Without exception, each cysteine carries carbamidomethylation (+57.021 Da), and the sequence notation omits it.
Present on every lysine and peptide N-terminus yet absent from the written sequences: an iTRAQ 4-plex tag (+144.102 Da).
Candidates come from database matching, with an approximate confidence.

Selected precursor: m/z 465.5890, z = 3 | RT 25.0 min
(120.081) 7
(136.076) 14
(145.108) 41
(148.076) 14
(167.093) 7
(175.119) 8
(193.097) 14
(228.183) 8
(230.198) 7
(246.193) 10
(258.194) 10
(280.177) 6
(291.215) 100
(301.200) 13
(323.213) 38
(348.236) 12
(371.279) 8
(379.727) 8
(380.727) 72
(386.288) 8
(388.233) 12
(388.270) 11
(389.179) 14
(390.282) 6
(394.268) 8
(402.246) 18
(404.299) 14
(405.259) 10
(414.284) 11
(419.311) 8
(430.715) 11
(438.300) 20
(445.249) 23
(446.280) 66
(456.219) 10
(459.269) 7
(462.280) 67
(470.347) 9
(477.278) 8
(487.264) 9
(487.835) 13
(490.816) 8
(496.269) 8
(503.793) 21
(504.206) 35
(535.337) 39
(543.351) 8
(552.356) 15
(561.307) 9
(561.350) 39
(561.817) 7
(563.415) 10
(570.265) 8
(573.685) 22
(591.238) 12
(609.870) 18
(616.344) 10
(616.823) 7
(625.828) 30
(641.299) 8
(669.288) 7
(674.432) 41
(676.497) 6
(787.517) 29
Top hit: EDDSIRPFK
Confidence: very strong
Lower-ranked matches: none
PTMs: only the fixed ones; Calculated mass: 1393.7445 Da; Explained intensity: 31%; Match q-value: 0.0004; Neutral mass: 1393.745 Da; Order not fixed by the main ion series: I5-R6, P7-F8
Peak labels:
ion	m/z
imm. F	120.081
tag ion	145.108
y1	291.215
b2	389.179
b6++	430.715
y6++	446.280
y7++	503.793
b3	504.206
y3	535.337
y8++	561.307
b4	591.238

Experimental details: Species sampled: Homo sapiens. Sample conditions: material: brain vessel tissue; groups in itraq mix: control and three intracranial aneurysm subgroups (pooled). Proteins were digested with trypsin. The peptide ions were fragmented by HCD; the mass spectrometer was LTQ Orbitrap.